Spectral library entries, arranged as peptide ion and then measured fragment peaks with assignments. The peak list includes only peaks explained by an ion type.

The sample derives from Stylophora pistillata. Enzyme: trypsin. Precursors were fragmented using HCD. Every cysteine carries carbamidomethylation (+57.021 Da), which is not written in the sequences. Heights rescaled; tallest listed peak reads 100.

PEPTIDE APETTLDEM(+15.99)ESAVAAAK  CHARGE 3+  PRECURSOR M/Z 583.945
129.1020 <68> [y1-H2O]
141.1020 <27> [a2]
147.1127 <37> [y1]
169.0969 <30> [b2]
201.1219 <24> [y2-NH3]
218.1498 <40> [y2]
227.1024 <28> [int(PE)]
259.0747 <32> [int(EM(+15.99)-H2O)]
277.0849 <34> [int(EM(+15.99))]
289.1870 <29> [y3]
360.2232 <66> [y4]
459.2863 <51> [y5]
482.2215 <15> [b5-H2O]
530.3251 <66> [y6]
595.3043 <30> [b6-H2O]
613.3126 <17> [b6]
617.3613 <100> [y7]
728.3566 <47> [b7]
746.4000 <87> [y8]
839.3668 <14> [b8-H2O]
857.3842 <34> [b8]
Reliability: 99%

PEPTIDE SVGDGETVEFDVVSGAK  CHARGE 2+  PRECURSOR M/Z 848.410
120.0809 <46> [immonium F]
129.1024 <100> [y1-H2O]
147.1132 <38> [y1]
159.1133 <56> [a2]
187.1081 <40> [b2]
201.1236 <24> [y2-NH3]
362.2037 <31> [y4]
822.4469 <44> [y8]
951.4794 <79> [y9]
1050.5438 <45> [y10]
1133.5715 <28> [y11-H2O]
1151.5999 <62> [y11]
1235.5636 <67> [b12]
1509.7059 <26> [y15]
Reliability: 99%